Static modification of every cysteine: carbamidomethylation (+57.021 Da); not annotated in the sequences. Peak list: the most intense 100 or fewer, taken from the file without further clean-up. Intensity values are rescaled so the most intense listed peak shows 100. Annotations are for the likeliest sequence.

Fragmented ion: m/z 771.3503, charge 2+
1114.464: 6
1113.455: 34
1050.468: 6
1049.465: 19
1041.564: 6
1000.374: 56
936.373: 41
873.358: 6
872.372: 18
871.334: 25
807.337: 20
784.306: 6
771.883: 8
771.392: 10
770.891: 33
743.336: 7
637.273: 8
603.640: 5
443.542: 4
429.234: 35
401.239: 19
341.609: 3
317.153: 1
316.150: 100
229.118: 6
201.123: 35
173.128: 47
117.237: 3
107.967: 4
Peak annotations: a2 173.13, b2 201.12, int(ID) 229.12, b3 316.15, b3 M+1 317.15, a4 401.24, b4 429.23, y5 637.27, y6 784.31, y7-CH4SO 807.34, y7 871.33, y8 1000.37, y9-CH4SO 1049.47, y9-CH4SO M+1 1050.47, y9 1113.46, y9 M+1 1114.46
Plausible peptides:
  SIDIIESM[Oxidation]NSM[Oxidation]NR (very high)
Molecular formula: C60H104N18O25S2 | Theoretical neutral mass: 1540.6861 Da | Error: -0.1 ppm | Cleavages seen: 7 of 12

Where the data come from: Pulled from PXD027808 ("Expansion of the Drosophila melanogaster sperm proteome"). The specimen is from Drosophila melanogaster. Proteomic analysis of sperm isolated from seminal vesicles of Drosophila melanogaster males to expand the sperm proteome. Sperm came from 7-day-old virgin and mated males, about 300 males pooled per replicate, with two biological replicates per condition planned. The sample: strain: w1118; material: sperm from seminal vesicles; time: 7 days old; medium: cornmeal medium. The digesting enzyme was trypsin. Spectra from Q Exactive.